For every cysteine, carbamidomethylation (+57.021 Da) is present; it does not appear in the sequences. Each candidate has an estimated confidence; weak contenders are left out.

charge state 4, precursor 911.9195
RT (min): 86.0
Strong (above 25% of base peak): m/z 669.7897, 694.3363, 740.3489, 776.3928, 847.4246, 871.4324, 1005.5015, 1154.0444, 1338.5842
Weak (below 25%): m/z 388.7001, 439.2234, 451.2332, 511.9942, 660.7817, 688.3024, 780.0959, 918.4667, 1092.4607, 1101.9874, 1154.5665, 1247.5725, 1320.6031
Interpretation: KGHPSPSGADMDSAPPSSHAEGTPVGGQSAAPLDFER
Est. probability: 60%
Close rivals: other (prob. 40%)
Peak identities:
776.39  y6
1338.58  b14
1005.50  y9
847.42  y7
1154.04  y23++
669.79  b14++
918.47  y8
388.70  y6++
1092.46  b23-H2O++
660.78  b14-H2O++
1320.60  b28++
1247.57  b27-H2O++
451.23  y3

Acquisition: Species in the dataset: Leishmania tarentolae and Trypanosoma cruzi cruzi. The peptides come from proteins digested with trypsin. Instrument = Q Exactive.